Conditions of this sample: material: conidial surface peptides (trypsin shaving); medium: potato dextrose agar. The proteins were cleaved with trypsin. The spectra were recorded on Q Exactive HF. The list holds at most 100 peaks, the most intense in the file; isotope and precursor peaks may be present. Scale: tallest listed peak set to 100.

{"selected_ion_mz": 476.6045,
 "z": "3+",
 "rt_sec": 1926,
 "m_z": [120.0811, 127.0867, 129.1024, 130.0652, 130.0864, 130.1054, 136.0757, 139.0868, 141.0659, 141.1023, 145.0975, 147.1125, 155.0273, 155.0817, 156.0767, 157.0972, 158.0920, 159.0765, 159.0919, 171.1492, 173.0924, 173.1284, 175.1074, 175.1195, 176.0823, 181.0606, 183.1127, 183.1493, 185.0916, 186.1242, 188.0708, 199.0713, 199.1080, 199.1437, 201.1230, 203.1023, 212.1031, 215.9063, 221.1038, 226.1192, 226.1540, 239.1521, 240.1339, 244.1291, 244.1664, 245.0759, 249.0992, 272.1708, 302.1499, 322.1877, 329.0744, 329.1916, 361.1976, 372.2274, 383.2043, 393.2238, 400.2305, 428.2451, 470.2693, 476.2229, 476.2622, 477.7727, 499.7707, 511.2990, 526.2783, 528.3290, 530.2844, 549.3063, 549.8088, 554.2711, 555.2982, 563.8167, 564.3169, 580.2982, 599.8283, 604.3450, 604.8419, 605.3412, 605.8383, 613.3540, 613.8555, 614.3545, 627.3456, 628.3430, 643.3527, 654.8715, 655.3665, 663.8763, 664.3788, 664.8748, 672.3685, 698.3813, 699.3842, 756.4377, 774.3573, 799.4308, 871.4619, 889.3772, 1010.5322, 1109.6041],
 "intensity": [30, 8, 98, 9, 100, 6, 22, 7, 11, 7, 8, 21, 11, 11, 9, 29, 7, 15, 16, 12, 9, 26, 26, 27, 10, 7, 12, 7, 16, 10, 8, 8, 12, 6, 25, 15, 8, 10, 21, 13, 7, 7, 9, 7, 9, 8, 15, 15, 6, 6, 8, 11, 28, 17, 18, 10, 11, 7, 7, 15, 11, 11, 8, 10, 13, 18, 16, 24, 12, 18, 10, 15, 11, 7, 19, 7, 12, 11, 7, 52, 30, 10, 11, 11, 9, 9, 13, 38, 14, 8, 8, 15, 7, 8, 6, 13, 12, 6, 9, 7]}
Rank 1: TTIARNQAPSVAAK
Estimated confidence: secure
PTMs: none
Elemental formula: C60H106N20O20
Error: +1.7 ppm
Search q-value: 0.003
Observed mass: 1426.792 Da
Order taken from the database: I3-R5, A8-V11
Fragment annotation:
- 130.09: y1-NH3
- 129.10: y1-H2O
- 613.35: y12++
- 663.88: y13++
- 613.86: y12++ isotope
- 175.11: a2
- 201.12: y2-NH3
- 147.11: y1
- 185.09: b2-H2O
- 203.10: b2
- 272.17: b5++
- 664.38: y13++ isotope
- 655.37: y13-NH3++
- 604.84: y12-NH3++
- 605.34: y12-NH3++ isotope
- 329.19: b6++
- 393.22: b7++
- 614.35: y12++ 2nd isotope
- 654.87: y13-H2O++
- 145.10: y3++
- 664.87: y13++ 2nd isotope
- 604.35: y12-H2O++
- 605.84: y12-NH3++ 2nd isotope
- 130.11: y1-H2O isotope
- 322.19: y7++